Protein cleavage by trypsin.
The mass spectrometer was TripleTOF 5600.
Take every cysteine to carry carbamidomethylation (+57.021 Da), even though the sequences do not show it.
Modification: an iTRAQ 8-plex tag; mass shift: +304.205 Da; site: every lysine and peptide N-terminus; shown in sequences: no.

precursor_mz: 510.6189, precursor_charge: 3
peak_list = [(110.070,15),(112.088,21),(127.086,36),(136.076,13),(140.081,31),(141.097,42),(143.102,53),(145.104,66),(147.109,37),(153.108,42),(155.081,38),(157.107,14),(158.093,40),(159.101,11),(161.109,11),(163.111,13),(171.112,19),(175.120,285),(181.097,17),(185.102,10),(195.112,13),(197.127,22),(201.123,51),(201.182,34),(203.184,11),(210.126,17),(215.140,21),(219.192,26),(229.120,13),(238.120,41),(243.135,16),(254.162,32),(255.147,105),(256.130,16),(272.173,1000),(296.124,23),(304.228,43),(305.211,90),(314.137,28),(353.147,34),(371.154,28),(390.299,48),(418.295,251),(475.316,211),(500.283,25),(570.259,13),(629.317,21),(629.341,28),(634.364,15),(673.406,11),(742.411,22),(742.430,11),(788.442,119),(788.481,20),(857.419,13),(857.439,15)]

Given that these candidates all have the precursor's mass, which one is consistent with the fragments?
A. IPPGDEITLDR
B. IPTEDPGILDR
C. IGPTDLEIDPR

C.

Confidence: 0.99
Fragment annotation: 112.09: imm. R-NH3; 127.09: internal GP-CO; 155.08: internal GP; 157.11: y1-H2O; 158.09: y1-NH3; 175.12: y1; 215.14: internal LE-CO; 238.12: internal GPT-H2O; 243.14: internal LE; 254.16: y2-H2O; 255.15: y2-NH3; 256.13: internal GPT; 272.17: y2; 296.12: internal PTD-H2O; 305.21: whole tag; 314.14: internal PTD; 371.15: internal GPTD; 390.30: a1; 418.30: b1; 475.32: b2; 500.28: y4; 629.32: y5; 673.41: b4; 742.41: y6; 788.44: b5; 857.44: y7